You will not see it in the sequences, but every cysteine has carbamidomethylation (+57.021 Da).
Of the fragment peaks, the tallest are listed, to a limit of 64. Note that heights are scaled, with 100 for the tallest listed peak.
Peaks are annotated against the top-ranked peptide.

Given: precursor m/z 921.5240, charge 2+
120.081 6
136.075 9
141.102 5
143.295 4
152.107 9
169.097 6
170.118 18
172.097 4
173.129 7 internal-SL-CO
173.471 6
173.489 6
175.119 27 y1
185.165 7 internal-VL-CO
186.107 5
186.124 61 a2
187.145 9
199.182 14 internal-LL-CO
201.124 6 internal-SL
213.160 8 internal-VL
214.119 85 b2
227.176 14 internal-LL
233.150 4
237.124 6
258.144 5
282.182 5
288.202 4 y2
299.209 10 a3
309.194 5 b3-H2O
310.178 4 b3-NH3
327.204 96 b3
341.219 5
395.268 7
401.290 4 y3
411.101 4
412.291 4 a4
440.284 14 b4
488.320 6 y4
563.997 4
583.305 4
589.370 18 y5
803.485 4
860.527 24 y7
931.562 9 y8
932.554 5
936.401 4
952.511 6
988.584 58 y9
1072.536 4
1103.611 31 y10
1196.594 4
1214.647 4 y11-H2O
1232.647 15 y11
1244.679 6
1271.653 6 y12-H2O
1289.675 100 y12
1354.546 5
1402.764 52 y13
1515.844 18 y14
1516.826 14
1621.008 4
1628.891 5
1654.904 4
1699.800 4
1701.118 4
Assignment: NVLLLGEDGAGK(hib)TSLIR
Posterior probability: 0.90
Modified residues: hydroxyisobutyrylation on K12 | Theoretical neutral mass: 1841.0258 Da | Bonds covered: 14 of 16 | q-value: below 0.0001 | Protein: Cytoplasmic dynein 1 light intermediate chain 1 (Dync1li1, Q8R1Q8) | Location: 69-85 | Protein's organism: Mus musculus | Neutral mass: 1841.033 Da

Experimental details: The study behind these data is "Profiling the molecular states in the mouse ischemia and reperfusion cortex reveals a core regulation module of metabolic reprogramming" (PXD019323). Sampled organism(s): Mus musculus. Cleavage enzyme: trypsin. The spectra come from Q Exactive Plus, and fragmentation was by HCD.